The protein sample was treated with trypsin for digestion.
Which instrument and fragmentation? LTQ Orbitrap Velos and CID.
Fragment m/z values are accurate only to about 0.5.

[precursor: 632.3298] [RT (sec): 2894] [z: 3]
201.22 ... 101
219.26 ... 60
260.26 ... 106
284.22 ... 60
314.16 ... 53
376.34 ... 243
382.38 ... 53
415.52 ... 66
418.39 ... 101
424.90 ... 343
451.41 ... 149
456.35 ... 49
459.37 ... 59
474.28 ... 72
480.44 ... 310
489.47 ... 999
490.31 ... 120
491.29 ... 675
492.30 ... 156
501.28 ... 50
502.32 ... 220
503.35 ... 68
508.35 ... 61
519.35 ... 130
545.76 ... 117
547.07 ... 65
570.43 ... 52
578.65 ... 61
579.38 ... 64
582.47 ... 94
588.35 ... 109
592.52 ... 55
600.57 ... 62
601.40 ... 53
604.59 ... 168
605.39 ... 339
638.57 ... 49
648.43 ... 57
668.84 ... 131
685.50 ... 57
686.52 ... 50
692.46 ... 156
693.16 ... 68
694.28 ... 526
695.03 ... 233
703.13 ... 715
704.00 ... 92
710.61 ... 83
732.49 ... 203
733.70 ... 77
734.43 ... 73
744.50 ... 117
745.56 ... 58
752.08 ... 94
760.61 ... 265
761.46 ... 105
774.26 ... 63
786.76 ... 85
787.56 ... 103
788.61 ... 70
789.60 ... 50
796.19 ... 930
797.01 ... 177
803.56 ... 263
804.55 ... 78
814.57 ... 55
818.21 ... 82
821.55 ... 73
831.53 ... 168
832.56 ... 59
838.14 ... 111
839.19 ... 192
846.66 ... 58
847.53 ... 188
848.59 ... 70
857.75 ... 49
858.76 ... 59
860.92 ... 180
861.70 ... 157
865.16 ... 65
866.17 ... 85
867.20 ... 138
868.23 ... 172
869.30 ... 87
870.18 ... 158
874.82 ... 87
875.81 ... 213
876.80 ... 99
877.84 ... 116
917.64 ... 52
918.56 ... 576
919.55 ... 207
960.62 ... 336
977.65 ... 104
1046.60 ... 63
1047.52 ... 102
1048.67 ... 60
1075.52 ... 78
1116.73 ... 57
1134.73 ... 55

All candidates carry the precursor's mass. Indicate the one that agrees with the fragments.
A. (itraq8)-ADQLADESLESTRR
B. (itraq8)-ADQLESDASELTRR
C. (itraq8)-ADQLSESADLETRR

A fits best. Number of matched b and y ions: 21 for A, 14 for B and 10 for C.

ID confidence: high, 99%
Marked peaks: 260.26 (y4 2+); 376.34 (b1); 424.90 (y7 2+); 480.44 (y8-H2O 2+); 489.47 (y8 2+); 491.29 (b2); 492.30 (b2 13C); 502.32 (y4-NH3); 503.35 (y4-NH3 13C); 519.35 (y4); 547.07 (y9 2+); 582.47 (y10 2+); 648.43 (y5); 703.13 (y12 2+); 732.49 (b4); 744.50 (y6-NH3); 745.56 (y6-NH3 13C); 760.61 (y13 2+); 761.46 (y6); 803.56 (b5); 804.55 (b5 13C); 831.53 (y7-NH3); 832.56 (y7-NH3 13C); 860.92 (b13 2+); 918.56 (b6); 919.55 (b6 13C); 977.65 (y8); 1047.52 (b7); 1048.67 (b7 13C); 1075.52 (y9-NH3); 1134.73 (b8)